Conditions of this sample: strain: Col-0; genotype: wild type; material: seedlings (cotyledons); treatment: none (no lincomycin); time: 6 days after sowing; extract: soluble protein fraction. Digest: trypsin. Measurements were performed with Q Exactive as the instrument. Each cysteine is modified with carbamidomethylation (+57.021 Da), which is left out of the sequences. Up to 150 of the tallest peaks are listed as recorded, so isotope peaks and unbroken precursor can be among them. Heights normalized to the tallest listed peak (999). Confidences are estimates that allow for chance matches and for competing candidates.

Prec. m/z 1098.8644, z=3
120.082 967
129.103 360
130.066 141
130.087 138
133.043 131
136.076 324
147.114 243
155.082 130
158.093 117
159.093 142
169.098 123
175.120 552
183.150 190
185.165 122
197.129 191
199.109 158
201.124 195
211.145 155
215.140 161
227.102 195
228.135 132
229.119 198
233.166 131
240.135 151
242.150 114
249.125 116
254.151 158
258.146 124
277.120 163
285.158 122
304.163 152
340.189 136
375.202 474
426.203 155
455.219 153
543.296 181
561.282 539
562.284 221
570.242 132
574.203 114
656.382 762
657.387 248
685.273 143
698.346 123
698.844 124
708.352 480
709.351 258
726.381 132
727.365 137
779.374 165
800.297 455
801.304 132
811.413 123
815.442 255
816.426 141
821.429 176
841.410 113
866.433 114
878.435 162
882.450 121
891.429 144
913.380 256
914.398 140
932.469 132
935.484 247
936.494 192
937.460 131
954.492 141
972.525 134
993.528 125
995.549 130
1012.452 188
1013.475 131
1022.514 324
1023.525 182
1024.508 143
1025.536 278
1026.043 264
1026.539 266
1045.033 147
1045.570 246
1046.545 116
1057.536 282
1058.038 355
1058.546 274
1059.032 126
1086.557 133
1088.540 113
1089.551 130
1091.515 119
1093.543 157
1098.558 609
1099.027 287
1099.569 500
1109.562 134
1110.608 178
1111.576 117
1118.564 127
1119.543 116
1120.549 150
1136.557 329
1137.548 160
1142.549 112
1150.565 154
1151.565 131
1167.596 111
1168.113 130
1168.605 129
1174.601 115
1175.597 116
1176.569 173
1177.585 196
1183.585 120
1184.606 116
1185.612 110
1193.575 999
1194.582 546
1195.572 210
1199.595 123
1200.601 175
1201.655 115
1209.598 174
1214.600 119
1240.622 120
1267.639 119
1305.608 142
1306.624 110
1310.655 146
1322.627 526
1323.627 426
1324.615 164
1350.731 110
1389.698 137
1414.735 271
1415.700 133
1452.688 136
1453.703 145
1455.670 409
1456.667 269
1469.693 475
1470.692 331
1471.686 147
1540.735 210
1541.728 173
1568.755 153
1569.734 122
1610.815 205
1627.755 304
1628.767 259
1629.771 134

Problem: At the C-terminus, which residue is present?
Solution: R (arginine).

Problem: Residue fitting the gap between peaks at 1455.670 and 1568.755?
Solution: Between the peaks lies a gap of 113.085, matching leucine or isoleucine (L/I), for which the residue mass is 113.084.

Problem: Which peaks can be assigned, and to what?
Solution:
  175.120 y1
  304.163 y2
  375.202 y3
  561.282 y4
  708.352 y5
  821.429 y6
  935.484 y7
  1022.514 y8
  1136.557 y9
  1193.575 y10
  1322.627 y11
  1469.693 y12
  1540.735 y13
  1627.755 y14
  258.146 b2
  543.296 b4
  656.382 b5
  995.549 b8
  1455.670 b12
  1568.755 b13
  158.093 y1-NH3
  1119.543 y9-NH3
  1305.608 y11-NH3
  240.135 b2-H2O
  183.150 int LP-CO
  199.109 int PE-CO
  201.124 int ID-CO
  211.145 int LP
  227.102 int PE
  228.135 int NL
  229.119 int ID
  249.125 int FE-CO
  277.120 int FE
  340.189 int LPE
  455.219 int PEID
  570.242 int PEIDD
  685.273 int PEIDDD
  120.082 immonium F
  159.093 immonium W
  562.284 y4 13C
  657.387 b5 13C
  709.351 y5 13C
  936.494 y7 13C
  1023.525 y8 13C
  1120.549 y9-NH3 13C
  1194.582 y10 13C
  1323.627 y11 13C
  1456.667 b12 13C
  1470.692 y12 13C
  1471.686 y12 13C2
  1541.728 y13 13C
  1628.767 y14 13C
  1629.771 y14 13C2

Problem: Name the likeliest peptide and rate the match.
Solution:
* KEWVLPEIDDDDIVSAFEGNSNLFWAER (confident, 99%)